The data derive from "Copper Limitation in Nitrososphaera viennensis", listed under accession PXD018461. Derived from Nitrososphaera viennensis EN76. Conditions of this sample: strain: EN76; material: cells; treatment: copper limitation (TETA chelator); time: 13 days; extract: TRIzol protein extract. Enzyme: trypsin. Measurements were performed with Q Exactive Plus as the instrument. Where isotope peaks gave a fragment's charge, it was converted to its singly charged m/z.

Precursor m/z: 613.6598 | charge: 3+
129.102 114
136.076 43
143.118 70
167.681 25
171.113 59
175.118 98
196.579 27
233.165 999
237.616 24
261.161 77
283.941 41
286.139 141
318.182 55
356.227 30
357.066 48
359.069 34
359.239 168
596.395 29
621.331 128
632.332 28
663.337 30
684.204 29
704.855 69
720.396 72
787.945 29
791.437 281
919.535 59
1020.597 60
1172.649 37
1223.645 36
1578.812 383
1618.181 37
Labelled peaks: 175.118 (y1 +R), 359.239 (y3 +AL), 621.331 (y5 +FD), 720.396 (y6 +V), 791.437 (y7 +A), 919.535 (y8 +K), 1020.597 (y9 +T), 704.855 (y13^2), 1578.812 (y15 +GL), 261.161 (b2 +FI), 318.182 (b3 +G), 233.165 (a2), 143.118 (internal IG-CO), 171.113 (internal IG), 286.139 (internal GLD)
Likeliest peptide: FIGLDASDTKAVFDALR (very high, 99%)
Modified residues: none | Calculated monoisotopic mass: 1837.9574 Da | Precursor mass error: +0.1 ppm | Intensity explained: 81% | Species: Nitrososphaera viennensis | Observed mass: 1837.958 Da | Order taken from the database: F1-I2, D5-D8, F13-D14, A15-L16